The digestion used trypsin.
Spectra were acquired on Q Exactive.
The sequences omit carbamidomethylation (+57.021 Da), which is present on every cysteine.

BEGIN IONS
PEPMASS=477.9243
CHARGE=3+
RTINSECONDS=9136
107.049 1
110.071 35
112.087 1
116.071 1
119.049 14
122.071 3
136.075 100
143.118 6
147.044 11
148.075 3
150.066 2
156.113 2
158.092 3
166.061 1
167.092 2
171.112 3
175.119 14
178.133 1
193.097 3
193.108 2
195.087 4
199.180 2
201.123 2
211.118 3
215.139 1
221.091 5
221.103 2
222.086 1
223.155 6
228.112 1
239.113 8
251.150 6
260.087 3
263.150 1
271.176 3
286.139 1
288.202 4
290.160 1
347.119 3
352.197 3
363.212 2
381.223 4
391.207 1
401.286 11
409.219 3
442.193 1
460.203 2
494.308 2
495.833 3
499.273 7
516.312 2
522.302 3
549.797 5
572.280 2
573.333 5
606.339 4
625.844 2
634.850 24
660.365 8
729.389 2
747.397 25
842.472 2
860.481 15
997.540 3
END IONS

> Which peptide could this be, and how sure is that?
YGLTHLSSGDLLR (99%)

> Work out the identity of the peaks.
  110.071 immonium H
  112.087 immonium R-NH3
  136.075 immonium Y
  143.118 int(GL-CO)
  158.092 y1-NH3
  171.112 int(GL)
  175.119 y1
  193.097 a2
  201.123 int(LS)
  211.118 int(TH-CO)
  215.139 int(LT)
  221.091 b2
  221.103 int(TH-H2O)
  223.155 int(HL-CO)
  239.113 int(TH)
  251.150 int(HL)
  260.087 int(SGD)
  271.176 y2-NH3
  286.139 int(GDL)
  288.202 y2
  347.119 int(SSGD)
  352.197 int(LTH)
  401.286 y3
  409.219 int(GLTH)
  499.273 y9++
  516.312 y4
  549.797 y10++
  572.280 b5
  573.333 y5
  606.339 y11++
  625.844 y12-H2O++
  634.850 y12++
  660.365 y6
  729.389 y7-H2O
  747.397 y7
  842.472 y8-H2O
  860.481 y8
  997.540 y9